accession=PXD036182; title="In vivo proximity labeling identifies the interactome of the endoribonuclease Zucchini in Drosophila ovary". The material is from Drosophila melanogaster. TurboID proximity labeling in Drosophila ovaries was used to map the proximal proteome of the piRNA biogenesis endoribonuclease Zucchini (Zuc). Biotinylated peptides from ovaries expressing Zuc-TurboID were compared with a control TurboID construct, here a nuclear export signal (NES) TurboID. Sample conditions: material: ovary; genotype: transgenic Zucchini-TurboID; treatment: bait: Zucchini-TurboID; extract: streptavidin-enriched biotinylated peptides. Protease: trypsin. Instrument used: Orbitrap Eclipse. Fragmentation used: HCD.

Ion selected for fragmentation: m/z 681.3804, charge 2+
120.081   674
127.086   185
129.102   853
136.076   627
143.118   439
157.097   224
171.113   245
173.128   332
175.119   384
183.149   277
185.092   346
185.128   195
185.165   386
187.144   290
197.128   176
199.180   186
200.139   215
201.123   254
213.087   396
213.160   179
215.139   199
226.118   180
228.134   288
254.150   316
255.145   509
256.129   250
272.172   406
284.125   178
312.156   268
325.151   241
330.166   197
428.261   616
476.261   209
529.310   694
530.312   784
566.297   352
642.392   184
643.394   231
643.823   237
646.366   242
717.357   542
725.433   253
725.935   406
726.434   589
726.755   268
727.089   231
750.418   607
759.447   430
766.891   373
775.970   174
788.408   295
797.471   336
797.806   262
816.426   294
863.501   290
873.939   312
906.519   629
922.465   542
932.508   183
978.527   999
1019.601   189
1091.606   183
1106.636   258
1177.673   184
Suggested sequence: SPASIFIFNIPR (0.99)
Monoisotopic mass: 1360.7503 Da | Precursor mass error: -3.0 ppm | Taxon: Drosophila melanogaster | Order not fixed by the main ion series: S1-P2, F8-I10
Ion assignments:
imm. F	120.08
a2	157.10
y1	175.12
b2	185.09
a3	228.13
y2-NH3	255.15
b3	256.13
y2	272.17
b4-H2O	325.15
y5	646.37
y6	759.45
y7	906.52
y8	1019.60
y9	1106.64
y10	1177.67